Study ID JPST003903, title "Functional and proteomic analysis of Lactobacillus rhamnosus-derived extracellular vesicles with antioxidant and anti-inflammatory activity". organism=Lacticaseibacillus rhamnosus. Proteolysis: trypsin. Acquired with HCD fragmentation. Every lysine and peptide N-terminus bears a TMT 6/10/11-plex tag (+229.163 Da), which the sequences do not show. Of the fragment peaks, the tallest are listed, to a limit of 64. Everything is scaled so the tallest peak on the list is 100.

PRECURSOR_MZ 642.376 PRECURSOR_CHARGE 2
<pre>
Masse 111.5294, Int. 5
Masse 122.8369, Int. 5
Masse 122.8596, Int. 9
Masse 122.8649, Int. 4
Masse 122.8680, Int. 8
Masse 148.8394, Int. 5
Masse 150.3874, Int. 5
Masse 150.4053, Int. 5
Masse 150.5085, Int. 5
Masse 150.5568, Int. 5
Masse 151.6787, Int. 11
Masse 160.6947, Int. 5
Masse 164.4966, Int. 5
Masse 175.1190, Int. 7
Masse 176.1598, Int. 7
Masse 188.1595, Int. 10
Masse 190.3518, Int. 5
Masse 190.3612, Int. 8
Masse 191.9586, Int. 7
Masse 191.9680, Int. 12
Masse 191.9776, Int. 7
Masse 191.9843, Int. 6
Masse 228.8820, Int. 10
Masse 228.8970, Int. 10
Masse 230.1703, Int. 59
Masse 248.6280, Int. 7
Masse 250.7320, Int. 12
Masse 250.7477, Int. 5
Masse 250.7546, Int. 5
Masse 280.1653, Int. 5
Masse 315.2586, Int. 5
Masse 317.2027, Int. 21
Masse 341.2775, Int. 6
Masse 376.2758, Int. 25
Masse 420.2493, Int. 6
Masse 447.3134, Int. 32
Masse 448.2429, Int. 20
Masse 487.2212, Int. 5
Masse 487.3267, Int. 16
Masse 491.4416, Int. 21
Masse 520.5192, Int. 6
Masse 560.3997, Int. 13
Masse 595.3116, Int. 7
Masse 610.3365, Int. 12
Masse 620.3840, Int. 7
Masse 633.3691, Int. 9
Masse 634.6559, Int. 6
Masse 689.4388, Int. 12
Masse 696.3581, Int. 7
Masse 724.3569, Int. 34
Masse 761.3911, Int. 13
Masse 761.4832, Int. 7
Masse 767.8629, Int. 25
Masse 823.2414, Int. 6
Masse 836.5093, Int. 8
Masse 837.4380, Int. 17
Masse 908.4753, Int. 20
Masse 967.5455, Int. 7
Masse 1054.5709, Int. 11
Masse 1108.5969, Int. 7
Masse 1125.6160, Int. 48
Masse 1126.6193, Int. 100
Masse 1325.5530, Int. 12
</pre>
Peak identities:
y1 +K	376.28
y2 +A	447.31
y3 +I	560.40
y4 +E	689.44
y5 +F	836.51
y6 +M	967.55
b1 +S	317.20
b2 +M	448.24
b3 +F	595.31
b4 +E	724.36
b5 +I	837.44
b6 +A	908.48
a2	420.25
a4	696.36
prec-H2O^2+	633.37
cleaved tag	230.17
Top candidate: SMFEIAK (0.99)
Monoisotopic mass: 1282.7361 Da | Matched intensity: 37% | Neutral mass: 1282.737 Da | Order not shown by the fragments: none